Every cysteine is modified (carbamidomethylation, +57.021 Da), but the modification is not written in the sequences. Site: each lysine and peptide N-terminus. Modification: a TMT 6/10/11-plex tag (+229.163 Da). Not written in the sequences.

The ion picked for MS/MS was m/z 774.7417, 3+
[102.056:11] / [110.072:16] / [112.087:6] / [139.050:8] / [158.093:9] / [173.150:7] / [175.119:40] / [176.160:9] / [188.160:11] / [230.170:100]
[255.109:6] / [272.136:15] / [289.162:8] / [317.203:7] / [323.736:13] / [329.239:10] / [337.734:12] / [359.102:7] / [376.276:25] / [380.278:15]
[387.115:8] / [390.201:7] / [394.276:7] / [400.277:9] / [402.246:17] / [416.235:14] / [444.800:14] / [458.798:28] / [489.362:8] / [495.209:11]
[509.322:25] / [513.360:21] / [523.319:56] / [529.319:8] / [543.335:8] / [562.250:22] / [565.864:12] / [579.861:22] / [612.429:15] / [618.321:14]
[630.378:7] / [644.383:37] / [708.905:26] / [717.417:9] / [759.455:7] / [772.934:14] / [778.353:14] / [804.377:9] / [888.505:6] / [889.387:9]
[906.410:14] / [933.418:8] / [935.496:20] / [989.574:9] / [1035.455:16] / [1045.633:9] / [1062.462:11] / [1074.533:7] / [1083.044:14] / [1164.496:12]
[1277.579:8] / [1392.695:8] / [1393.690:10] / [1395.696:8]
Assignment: SKIEELEEQCSEINR (prob. 99%)
Molecular formula: C91[13C]8H166N24[15N]2O35S; Theoretical neutral mass: 2321.1939 Da; Mass error: +4.0 ppm; Share of listed intensity explained: 53%; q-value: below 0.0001; Neutral mass: 2321.203 Da; Stretches of unproven order: S11-E12
Explained peaks: imm(E) at 102.056 | imm(R-17) at 112.087 | y1-17 at 158.093 | y1 at 175.119 | intact tag at 230.170 | y2-17 at 272.136 | y2 at 289.162 | b1 at 317.203 | b2(2+) at 337.734 | b3(2+) at 394.276 | y3 at 402.246 | b4(2+) at 458.798 | b5(2+) at 523.319 | b6(2+) at 579.861 | y5 at 618.321 | b7(2+) at 644.383 | b8(2+) at 708.905 | b9(2+) at 772.934 | y6 at 778.353 | y7-17 at 889.387 | y7 at 906.410 | y8 at 1035.455 | b5 at 1045.633 | y9 at 1164.496 | y10 at 1277.579

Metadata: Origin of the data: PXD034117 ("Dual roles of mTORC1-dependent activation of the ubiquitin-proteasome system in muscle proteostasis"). Organism of origin: Mus musculus. Enzymatic digestion was performed using trypsin. Mass spectrometer: Q Exactive HF.